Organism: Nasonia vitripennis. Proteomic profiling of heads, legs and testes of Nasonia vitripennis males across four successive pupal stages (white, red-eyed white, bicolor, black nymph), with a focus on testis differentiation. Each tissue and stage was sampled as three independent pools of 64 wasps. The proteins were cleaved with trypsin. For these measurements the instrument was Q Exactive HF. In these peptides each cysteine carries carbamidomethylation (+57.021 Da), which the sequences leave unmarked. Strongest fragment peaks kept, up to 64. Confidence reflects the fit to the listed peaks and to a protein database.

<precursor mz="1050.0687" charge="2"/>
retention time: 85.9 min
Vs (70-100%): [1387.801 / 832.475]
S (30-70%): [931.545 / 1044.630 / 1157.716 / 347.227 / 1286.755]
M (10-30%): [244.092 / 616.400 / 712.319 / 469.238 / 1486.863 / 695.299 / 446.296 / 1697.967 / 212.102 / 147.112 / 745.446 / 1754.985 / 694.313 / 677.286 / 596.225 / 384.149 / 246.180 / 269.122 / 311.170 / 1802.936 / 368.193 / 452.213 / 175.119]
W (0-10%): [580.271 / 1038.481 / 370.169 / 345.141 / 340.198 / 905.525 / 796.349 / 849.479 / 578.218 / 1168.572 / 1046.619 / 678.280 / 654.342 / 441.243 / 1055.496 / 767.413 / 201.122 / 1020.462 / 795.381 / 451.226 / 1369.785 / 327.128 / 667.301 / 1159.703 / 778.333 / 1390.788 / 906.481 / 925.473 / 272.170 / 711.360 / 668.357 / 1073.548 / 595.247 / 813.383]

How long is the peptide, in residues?
It contains 20 residues.

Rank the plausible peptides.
{"DQTGPNVTELLVSEGLVTVK": "very high"}

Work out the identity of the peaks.
mz,ion
147.112,y(1)
201.122,internal VT
212.102,internal PN
244.092,b(2)
246.180,y(2)
269.122,internal GPN
311.170,internal PNV
327.128,b(3)-18
345.141,b(3)
347.227,y(3)
368.193,internal GPNV
370.169,internal TGPN
384.149,b(4)-18
446.296,y(4)
595.247,b(6)-18
596.225,b(6)-17
616.400,y(6)
654.342,internal PNVTEL
694.313,b(7)-18
695.299,b(7)-17
712.319,b(7)
745.446,y(7)
796.349,b(8)-17
813.383,b(8)
832.475,y(8)
849.479,y(16)^2+
931.545,y(9)
1038.481,b(10)-17
1044.630,y(10)
1055.496,b(10)
1157.716,y(11)
1168.572,b(11)
1286.755,y(12)
1369.785,y(13)-18
1387.801,y(13)
1486.863,y(14)
1697.967,y(16)
1754.985,y(17)

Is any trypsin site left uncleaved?
There are none.

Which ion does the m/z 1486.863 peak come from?
m/z 1486.863 is labelled y(14), which refers to the last 14 residues (VTELLVSEGLVTVK), charge 1+.